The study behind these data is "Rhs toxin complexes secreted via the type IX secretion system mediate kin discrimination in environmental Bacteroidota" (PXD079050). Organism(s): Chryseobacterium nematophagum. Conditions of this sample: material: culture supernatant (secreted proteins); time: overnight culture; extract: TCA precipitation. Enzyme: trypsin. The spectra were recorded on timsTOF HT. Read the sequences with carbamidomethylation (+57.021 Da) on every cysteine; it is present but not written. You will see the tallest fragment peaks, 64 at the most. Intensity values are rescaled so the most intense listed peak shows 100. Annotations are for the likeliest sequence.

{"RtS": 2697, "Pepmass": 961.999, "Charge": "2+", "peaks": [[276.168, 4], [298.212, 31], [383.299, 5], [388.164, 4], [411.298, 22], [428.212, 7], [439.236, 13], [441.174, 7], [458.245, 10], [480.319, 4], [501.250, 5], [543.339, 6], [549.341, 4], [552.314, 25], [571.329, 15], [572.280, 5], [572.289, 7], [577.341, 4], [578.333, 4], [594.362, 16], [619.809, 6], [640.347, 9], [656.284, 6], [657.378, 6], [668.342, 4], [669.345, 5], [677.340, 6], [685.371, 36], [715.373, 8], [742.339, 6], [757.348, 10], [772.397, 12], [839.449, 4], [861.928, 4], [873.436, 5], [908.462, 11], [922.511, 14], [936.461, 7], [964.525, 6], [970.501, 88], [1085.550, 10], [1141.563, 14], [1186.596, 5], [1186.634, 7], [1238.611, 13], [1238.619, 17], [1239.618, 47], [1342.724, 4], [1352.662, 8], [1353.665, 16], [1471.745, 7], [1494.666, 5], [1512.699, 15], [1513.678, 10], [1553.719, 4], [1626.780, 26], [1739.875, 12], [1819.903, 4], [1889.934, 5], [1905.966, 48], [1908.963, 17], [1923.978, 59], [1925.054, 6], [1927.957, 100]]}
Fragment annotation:
mz,ion
970.50,y8
685.37,b6
298.21,b3
552.31,y4
411.30,b4
1238.62,y11
1353.67,b13-H2O
1512.70,y13
571.33,b5
1141.56,y10
439.24,y3
772.40,y6
715.37,y5
1352.66,y12
936.46,b9-NH3
619.81,y11(2+)
657.38,a6
1494.67,y13-H2O
873.44,y7
501.25,internal IICN
668.34,b6-NH3
388.16,internal ICN
276.17,y2
839.45,b8
Possible peptides: {"AIIICNPGNPTGYLYTR": "99%"}
Modifications: only the fixed ones
Explained intensity: 41%
Cleavages seen: 13 of 16
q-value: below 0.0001
Stretches of unproven order: A1-I3, T16-R17